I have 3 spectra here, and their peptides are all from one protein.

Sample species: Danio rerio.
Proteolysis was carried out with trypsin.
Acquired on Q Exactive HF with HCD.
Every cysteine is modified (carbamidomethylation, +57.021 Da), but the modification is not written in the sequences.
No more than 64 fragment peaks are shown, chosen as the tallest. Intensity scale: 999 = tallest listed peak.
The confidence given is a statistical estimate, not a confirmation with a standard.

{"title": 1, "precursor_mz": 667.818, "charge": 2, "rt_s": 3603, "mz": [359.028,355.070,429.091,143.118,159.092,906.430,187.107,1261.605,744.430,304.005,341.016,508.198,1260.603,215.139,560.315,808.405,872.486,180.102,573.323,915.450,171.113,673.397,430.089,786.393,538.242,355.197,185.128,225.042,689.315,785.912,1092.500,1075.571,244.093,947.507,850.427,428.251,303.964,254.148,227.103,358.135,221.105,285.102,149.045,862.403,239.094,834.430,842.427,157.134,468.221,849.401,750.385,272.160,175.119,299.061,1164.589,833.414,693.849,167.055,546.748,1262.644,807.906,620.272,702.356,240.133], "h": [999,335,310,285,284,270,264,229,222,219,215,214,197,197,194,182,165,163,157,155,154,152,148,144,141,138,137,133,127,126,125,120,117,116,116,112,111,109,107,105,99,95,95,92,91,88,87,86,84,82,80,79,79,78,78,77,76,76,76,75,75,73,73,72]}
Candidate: EIWGM(+15.99)EPSLEK (99%)
Marked peaks:
| m/z | ion |
|---|---|
| 159.09 | imm(W) |
| 215.14 | a2 |
| 468.22 | b4-H2O |
| 538.24 | y9-NH3++ |
| 546.75 | y9++ |
| 573.32 | y5 |
| 702.36 | y6 |
| 842.43 | y8-CH4SO |
| 849.40 | y7 |
| 906.43 | y8 |
| 1092.50 | y9 |

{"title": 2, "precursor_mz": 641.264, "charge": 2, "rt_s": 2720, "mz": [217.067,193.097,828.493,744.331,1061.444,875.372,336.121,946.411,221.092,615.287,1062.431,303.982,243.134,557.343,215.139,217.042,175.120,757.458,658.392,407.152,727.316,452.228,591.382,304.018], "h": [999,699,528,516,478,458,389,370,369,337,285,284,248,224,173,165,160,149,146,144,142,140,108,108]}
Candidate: GYDAMEYYNR (99%)
Marked peaks:
| m/z | ion |
|---|---|
| 175.12 | y1 |
| 193.10 | a2 |
| 221.09 | b2 |
| 336.12 | b3 |
| 407.15 | b4 |
| 452.23 | y3 |
| 615.29 | y4 |
| 727.32 | y5-NH3 |
| 744.33 | y5 |
| 875.37 | y6 |
| 946.41 | y7 |
| 1061.44 | y8 |

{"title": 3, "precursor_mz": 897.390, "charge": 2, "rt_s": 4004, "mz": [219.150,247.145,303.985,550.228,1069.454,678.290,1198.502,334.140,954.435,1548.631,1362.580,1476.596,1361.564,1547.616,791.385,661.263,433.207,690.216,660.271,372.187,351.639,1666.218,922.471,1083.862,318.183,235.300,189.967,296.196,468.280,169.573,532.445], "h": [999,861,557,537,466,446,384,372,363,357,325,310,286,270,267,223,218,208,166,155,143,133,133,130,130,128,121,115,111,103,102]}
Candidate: VFADYEDYIQCQDK (99%)
Marked peaks:
| m/z | ion |
|---|---|
| 219.15 | a2 |
| 247.15 | b2 |
| 318.18 | b3 |
| 334.14 | internal FAD |
| 372.19 | y3-H2O |
| 433.21 | b4 |
| 550.23 | y4 |
| 660.27 | y5-H2O |
| 661.26 | y5-NH3 |
| 678.29 | y5 |
| 791.39 | y6 |
| 954.44 | y7 |
| 1069.45 | y8 |
| 1198.50 | y9 |
| 1361.56 | y10 |
| 1476.60 | y11 |
| 1547.62 | y12 |
| 1548.63 | y12 isotope |

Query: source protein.
Phosphorylase, glycogen, muscle b isoform X1 (pygmb, A0AC58FYK6).

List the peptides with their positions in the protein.
GYDAMEYYNR (726-735), VFADYEDYIQCQDK (774-787), EIWGMEPSLEK (824-834).

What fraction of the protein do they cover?
35/842 residues (4%).